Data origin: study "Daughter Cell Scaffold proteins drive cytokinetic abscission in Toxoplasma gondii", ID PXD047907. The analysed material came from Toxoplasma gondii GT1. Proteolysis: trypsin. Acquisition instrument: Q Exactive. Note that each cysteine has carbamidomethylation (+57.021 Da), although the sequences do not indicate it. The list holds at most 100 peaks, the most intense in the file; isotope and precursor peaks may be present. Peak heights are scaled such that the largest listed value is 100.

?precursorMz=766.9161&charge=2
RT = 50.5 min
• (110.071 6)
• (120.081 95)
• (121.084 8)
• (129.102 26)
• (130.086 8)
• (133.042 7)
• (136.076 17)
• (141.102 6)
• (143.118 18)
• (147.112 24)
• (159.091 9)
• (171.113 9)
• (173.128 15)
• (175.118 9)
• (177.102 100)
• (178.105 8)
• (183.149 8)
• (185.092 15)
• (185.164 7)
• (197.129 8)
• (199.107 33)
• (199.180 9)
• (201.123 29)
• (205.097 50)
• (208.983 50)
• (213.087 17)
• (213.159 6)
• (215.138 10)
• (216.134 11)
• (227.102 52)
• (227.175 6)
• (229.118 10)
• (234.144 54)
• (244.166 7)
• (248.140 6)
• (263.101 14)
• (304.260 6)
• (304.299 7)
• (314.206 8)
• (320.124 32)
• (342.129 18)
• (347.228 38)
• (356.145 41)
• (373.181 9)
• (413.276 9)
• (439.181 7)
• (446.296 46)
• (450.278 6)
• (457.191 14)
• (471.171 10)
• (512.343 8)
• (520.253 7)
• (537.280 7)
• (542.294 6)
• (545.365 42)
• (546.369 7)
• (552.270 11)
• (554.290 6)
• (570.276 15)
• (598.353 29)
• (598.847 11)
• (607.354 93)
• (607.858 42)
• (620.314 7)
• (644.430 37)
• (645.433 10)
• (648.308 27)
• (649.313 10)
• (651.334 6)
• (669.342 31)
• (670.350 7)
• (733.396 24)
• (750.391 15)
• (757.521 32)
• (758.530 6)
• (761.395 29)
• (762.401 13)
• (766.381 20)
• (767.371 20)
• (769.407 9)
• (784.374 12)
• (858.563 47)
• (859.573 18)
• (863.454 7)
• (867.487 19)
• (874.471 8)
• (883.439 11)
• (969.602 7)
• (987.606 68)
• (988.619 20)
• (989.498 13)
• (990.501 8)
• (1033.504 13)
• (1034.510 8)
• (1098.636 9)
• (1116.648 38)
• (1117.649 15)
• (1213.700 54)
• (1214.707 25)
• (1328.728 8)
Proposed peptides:
1. GFDPEETLVVVISK (99%)
Calculated monoisotopic mass: 1531.8134 Da
Bonds covered: 12 of 13
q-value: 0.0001
Protein: Glucose-6-phosphate isomerase (TGGT1_283780, S7W2U8)
Labelled peaks: 120.081 is F immonium, 121.084 is F immonium M+1, 129.102 is y1-H2O, 130.086 is y1-NH3, 147.112 is y1, 173.128 is IS-CO internal, 177.102 is a2, 178.105 is a2 M+1, 185.092 is DP-CO internal, 185.164 is LV-CO internal, 197.129 is TL-H2O internal, 199.107 is PE-CO internal, 201.123 is IS internal, 205.097 is b2, 213.087 is DP internal, 213.159 is LV internal, 215.138 is TL internal, 216.134 is y2-H2O, 227.102 is PE internal, 234.144 is y2, 263.101 is FD internal, 314.206 is TLV internal, 320.124 is b3, 342.129 is DPE internal, 347.228 is y3, 356.145 is PEE internal, 413.276 is TLVV internal, 446.296 is y4, 457.191 is PEET internal, 471.171 is DPEE internal, 545.365 is y5, 546.369 is y5 M+1, 570.276 is PEETL internal, 598.353 is y11-H2O 2+, 598.847 is y11-NH3 2+, 607.354 is y11 2+, 607.858 is y11 2+ M+1, 644.430 is y6, 645.433 is y6 M+1, 669.342 is PEETLV internal, 670.350 is PEETLV internal M+1, 757.521 is y7, 758.530 is y7 M+1, 858.563 is y8, 859.573 is y8 M+1, 969.602 is y9-H2O, 987.606 is y9, 1098.636 is y10-H2O, 1116.648 is y10, 1117.649 is y10 M+1, 1213.700 is y11, 1214.707 is y11 M+1, 1328.728 is y12